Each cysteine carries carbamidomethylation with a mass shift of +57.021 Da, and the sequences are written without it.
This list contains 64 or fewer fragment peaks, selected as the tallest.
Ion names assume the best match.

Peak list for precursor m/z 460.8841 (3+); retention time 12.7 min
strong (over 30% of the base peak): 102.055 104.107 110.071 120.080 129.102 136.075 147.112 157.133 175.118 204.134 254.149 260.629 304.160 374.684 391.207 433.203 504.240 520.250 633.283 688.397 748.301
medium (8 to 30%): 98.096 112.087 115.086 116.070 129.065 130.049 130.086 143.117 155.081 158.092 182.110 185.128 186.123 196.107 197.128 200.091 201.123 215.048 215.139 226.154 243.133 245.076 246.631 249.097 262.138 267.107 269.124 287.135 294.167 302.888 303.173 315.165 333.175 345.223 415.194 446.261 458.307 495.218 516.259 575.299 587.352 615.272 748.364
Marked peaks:
ion	m/z
y(1)	175.118
y(2)	304.160
y(3)	433.203
y(4)	504.240
y(5)	633.283
y(6)	748.301
b(2)	254.149
b(3)	391.207
b(3)²⁺	196.107
b(4)	520.250
b(4)²⁺	260.629
b(6)	748.364
b(6)²⁺	374.684
y(1)-NH3	158.092
y(2)-NH3	287.135
y(3)-H2O	415.194
y(5)-H2O	615.272
a(1)	98.096
a(2)	226.154
int(EL-CO)	215.139
int(EL)	243.133
int(DE)	245.076
int(HE-H2O)	249.097
int(HE)	267.107
int(HELD)	495.218
immonium E	102.055
immonium H	110.071
immonium R-NH3	112.087
Top candidate: (+26.02)-VQHELDEAEER, probability 90%
Monoisotopic mass: 1379.6317 Da | Intensity explained: 55% | Backbone bonds with an ion: 9 of 10 | Observed mass: 1379.630 Da | Order not fixed by the main ion series: V1-Q2

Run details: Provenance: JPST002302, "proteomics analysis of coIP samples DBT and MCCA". Taxon: Mus musculus. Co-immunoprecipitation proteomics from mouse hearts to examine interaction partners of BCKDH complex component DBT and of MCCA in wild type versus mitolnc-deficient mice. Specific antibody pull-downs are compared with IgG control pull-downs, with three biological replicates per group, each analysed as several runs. Conditions of this sample: genotype: wild type; treatment: anti-MCCA antibody pull-down. Protein digestion was performed with trypsin. Acquired on Q Exactive with HCD.